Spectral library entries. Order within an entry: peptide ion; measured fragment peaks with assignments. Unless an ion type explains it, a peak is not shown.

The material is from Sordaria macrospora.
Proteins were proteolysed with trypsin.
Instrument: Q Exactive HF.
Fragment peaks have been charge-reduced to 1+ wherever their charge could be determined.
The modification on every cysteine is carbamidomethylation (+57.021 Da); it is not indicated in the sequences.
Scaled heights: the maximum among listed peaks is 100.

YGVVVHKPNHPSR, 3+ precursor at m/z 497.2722
<pre>
  110.072, 24 "Imm-H"
  129.102, 20 "internal-GV-CO"
  136.076, 60 "Imm-Y"
  157.098, 3 "internal-GV"
  171.149, 8 "internal-VV-CO"
  175.119, 6 "y1"
  193.098, 6 "a2"
  199.145, 4 "internal-VV"
  209.141, 4 "internal-VH-CO"
  212.103, 1 "internal-PN"
  221.092, 31 "b2"
  237.135, 18 "internal-VH"
  248.635, 1 "y4++"
  256.166, 8 "internal-GVV"
  266.162, 26 "internal-HK"
  320.160, 21 "b3"
  336.203, 10 "internal-VVH"
  342.177, 1 "y3-NH3"
  354.184, 4 "y6++"
  359.204, 20 "y3"
  365.231, 4 "internal-VHK"
  464.299, 7 "internal-VVHK"
  477.256, 1 "internal-HKPN"
  478.251, 4 "y4-H2O"
  655.360, 1 "b6"
  690.337, 5 "y6-NH3"
  707.359, 100 "y6"
  835.454, 47 "y7"
  972.514, 54 "y8"
  1071.583, 36 "y9"
  1170.651, 28 "y10"
  1269.722, 7 "y11"
  1326.741, 30 "y12"
</pre>
Probability: 99%

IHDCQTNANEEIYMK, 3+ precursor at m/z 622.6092
<pre>
  129.103, 42 "y1-H2O"
  130.087, 29 "y1-NH3"
  136.076, 36 "Imm-Y"
  147.113, 65 "y1"
  158.092, 11 "internal-NA-CO"
  186.088, 13 "internal-NA"
  198.087, 9 "internal-TN-H2O"
  215.139, 9 "internal-EI-CO"
  216.099, 20 "internal-TN"
  223.155, 8 "a2"
  243.135, 9 "internal-EI"
  244.094, 19 "internal-NE"
  251.150, 64 "b2"
  253.094, 12 "internal-HD"
  259.092, 10 "internal-EE"
  278.154, 62 "y2"
  354.165, 8 "internal-EEI-H2O"
  366.178, 30 "b3"
  372.178, 11 "internal-EEI"
  373.135, 20 "internal-NEE"
  406.196, 8 "internal-EIY"
  426.176, 10 "b7-H2O++"
  426.674, 12 "b7-NH3++"
  441.217, 100 "y3"
  486.219, 11 "internal-NEEI"
  498.211, 10 "a4"
  526.204, 30 "b4"
  541.181, 11 "internal-HDCQ"
  554.301, 46 "y4"
  626.269, 13 "a5"
  654.266, 57 "b5"
  665.339, 13 "y5-H2O"
  737.299, 30 "b6-H2O"
  755.313, 25 "b6"
  794.381, 12 "y6-H2O"
  812.387, 55 "y6"
  852.336, 9 "b7-NH3"
  869.359, 19 "b7"
  909.406, 14 "y7-NH3"
  926.431, 51 "y7"
  940.391, 37 "b8"
  997.468, 32 "y8"
</pre>
Probability: 99%

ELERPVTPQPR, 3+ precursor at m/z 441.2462
<pre>
  101.072, 8 "Imm-Q"
  102.056, 12 "a1"
  112.088, 4 "Imm-R-NH3"
  157.109, 3 "y1-H2O"
  158.093, 5 "y1-NH3"
  169.134, 15 "internal-PV-CO"
  173.130, 3 "internal-VT-CO"
  175.119, 21 "y1"
  183.113, 2 "internal-VT-H2O"
  197.129, 28 "internal-PV"
  198.124, 4 "internal-PQ-CO"
  199.109, 2 "internal-TP"
  201.125, 4 "internal-VT"
  215.139, 12 "a2"
  225.123, 10 "b2-H2O"
  226.119, 14 "internal-PQ"
  240.632, 3 "y4-NH3++"
  249.146, 23 "y4++"
  255.145, 17 "y2-NH3"
  255.638, 5 "b4-H2O++"
  272.172, 34 "y2"
  286.151, 5 "internal-ER"
  298.179, 5 "internal-PVT"
  354.166, 3 "b3-H2O"
  383.204, 5 "y3-NH3"
  400.231, 10 "y3"
  454.277, 10 "internal-RPVT"
  480.259, 3 "y4-NH3"
  482.273, 3 "internal-ERPV"
  497.284, 100 "y4"
  510.268, 50 "b4-H2O"
  598.331, 13 "y5"
  607.320, 4 "b5-H2O"
  706.388, 26 "b6-H2O"
  794.452, 8 "y7"
  807.435, 18 "b7-H2O"
  932.541, 3 "y8-H2O"
  950.556, 12 "y8"
  1061.588, 5 "y9-H2O"
  1079.598, 28 "y9"
  1192.683, 6 "y10"
</pre>
Probability: 99%

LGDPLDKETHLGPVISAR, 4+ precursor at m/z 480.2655
<pre>
  143.118, 6 "a2"
  155.082, 5 "internal-GP"
  158.092, 8 "y1-NH3"
  159.077, 16 "internal-SA"
  169.134, 14 "internal-PV-CO"
  171.113, 10 "b2"
  173.057, 5 "internal-GD"
  175.119, 33 "y1"
  183.150, 23 "internal-PL-CO"
  197.129, 14 "internal-PV"
  211.145, 11 "internal-PL"
  223.156, 3 "internal-HL-CO"
  229.119, 5 "internal-LD"
  239.116, 5 "internal-TH"
  246.156, 5 "y2"
  251.150, 7 "internal-HL"
  270.110, 6 "internal-GDP"
  286.140, 13 "b3"
  326.171, 12 "internal-DPL"
  333.188, 56 "y3"
  352.198, 5 "internal-THL"
  446.274, 46 "y4"
  642.393, 19 "y6"
  699.417, 98 "y7"
  768.433, 12 "y14++"
  812.501, 29 "y8"
  1078.552, 14 "a10"
  1106.548, 12 "b10"
  1276.655, 11 "b12"
  1307.749, 19 "y12"
  1422.774, 42 "y13"
  1632.908, 100 "y15"
</pre>
Probability: 99%

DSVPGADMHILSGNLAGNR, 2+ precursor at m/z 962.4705
<pre>
  155.082, 1 "internal-PG"
  175.119, 2 "y1"
  203.066, 3 "b2"
  226.119, 2 "internal-PGA"
  269.106, 2 "internal-MH"
  284.125, 5 "b3-H2O"
  341.146, 12 "internal-PGAD"
  346.183, 3 "y3"
  382.191, 1 "internal-MHI"
  417.221, 3 "y4"
  472.186, 3 "internal-PGADM"
  530.307, 1 "y5"
  609.244, 10 "internal-PGADMH"
  641.838, 2 "y12++"
  644.352, 1 "y6"
  701.371, 6 "y7"
  788.403, 16 "y8"
  802.904, 3 "y16-H2O++"
  882.379, 1 "a9"
  901.487, 27 "y9"
  910.371, 5 "b9"
  1014.572, 15 "y10"
  1136.540, 2 "b11"
  1151.631, 15 "y11"
  1282.669, 7 "y12"
  1397.698, 7 "y13"
  1468.736, 3 "y14"
  1525.757, 7 "y15"
  1605.787, 8 "y16-NH3"
  1622.809, 100 "y16"
  1703.862, 1 "y17-H2O"
  1721.877, 4 "y17"
  1808.904, 3 "y18"
  1923.938, 23 "prec"
</pre>
Probability: 99%